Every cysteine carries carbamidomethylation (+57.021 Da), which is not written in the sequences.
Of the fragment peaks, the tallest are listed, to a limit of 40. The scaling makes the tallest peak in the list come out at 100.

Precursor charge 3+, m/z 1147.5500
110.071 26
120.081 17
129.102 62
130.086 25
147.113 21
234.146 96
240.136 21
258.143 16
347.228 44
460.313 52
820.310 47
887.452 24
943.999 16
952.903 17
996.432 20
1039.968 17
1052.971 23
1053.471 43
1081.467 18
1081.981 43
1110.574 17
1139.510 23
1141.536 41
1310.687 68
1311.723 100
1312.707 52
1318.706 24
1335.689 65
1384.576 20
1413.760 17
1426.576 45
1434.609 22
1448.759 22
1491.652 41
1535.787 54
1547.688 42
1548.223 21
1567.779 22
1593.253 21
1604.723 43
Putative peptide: KEAESCDCLQGFQLTHSLGGGTGSGMGTLLLSK via the M+1 peak (confidence 90%)
Modifications: only the fixed ones | Calculated monoisotopic mass: 3438.6218 Da | Share of listed intensity explained: 62%
Assigned peaks:
- imm. H, 110.071
- imm. F, 120.081
- y1-H2O, 129.102
- y1-NH3, 130.086
- y1, 147.113
- y2, 234.146
- b2-H2O, 240.136
- b2, 258.143
- y3, 347.228
- y4, 460.313
- b7, 820.310
- y19++, 887.452
- y20++, 943.999
- b16++, 952.903
- b17++, 996.432
- b18++, 1052.971
- b18++ iso1, 1053.471
- b19++, 1081.467
- p-NH3+++, 1141.536
- y26++, 1310.687
- y15, 1335.689
- y16, 1448.759
- y17, 1535.787
- y30-NH3++, 1547.688

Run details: Sample organism: Homo sapiens. Protease for the digest: trypsin. Fragment ions were generated by HCD.